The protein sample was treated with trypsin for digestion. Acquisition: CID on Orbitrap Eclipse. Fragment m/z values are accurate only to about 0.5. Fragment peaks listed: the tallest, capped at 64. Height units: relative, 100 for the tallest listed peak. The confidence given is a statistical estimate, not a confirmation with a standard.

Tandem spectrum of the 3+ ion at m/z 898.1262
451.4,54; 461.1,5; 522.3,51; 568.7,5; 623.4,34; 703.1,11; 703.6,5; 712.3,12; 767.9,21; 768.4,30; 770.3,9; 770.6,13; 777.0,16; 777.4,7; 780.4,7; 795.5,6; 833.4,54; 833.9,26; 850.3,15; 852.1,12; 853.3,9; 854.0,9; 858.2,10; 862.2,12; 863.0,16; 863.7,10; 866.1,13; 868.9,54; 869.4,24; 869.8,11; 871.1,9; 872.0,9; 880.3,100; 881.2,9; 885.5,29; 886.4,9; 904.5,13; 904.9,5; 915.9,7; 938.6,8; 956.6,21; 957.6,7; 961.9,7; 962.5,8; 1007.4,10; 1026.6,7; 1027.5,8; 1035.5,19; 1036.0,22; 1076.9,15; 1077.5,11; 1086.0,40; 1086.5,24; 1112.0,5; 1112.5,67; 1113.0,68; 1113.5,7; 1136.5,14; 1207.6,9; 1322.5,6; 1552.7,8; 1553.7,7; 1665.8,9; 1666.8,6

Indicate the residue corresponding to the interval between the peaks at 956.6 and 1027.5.
A gap of 70.9 fits alanine (A), residue mass 71.0.

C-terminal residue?
K, that is, lysine.

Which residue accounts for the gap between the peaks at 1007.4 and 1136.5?
The gap is 129.1, which matches glutamate (E), residue mass 129.0.

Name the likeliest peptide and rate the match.
(+304.21)-DC(+57.02)TNVIEADTEIAADFTAK(+304.21)
ID confidence: 0.99

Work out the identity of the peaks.
451.4 -> y1 | 522.3 -> y2 | 623.4 -> y3 | 703.6 -> b10-18^2 | 712.3 -> b10^2 | 767.9 -> b11-18^2 | 777.0 -> b11^2 | 795.5 -> b4 | 833.4 -> b12^2 | 868.9 -> b13^2 | 885.5 -> y5 | 886.4 -> y5 isotope | 904.5 -> b14^2 | 938.6 -> y6-18 | 956.6 -> y6 | 957.6 -> y6 isotope | 961.9 -> b15^2 | 1007.4 -> b6 | 1026.6 -> b16-18^2 | 1027.5 -> y7 | 1035.5 -> b16^2 | 1076.9 -> b17-18^2 | 1086.0 -> b17^2 | 1112.5 -> b18-18^2 | 1136.5 -> b7 | 1207.6 -> b8 | 1322.5 -> b9 | 1552.7 -> b11 | 1553.7 -> b11 isotope | 1665.8 -> b12 | 1666.8 -> b12 isotope

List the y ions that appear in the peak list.
y1, y2, y3, y5, y6 and y7.

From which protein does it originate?
Nickel uptake regulation protein NUR / Ferric uptake regulation protein FUR (KY5_3784c, A0A291QAY9), residues 102 to 120.

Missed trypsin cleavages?
None were missed.

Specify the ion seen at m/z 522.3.
For m/z 522.3, the assignment is y2: the last 2 residues (AK), charge 1+.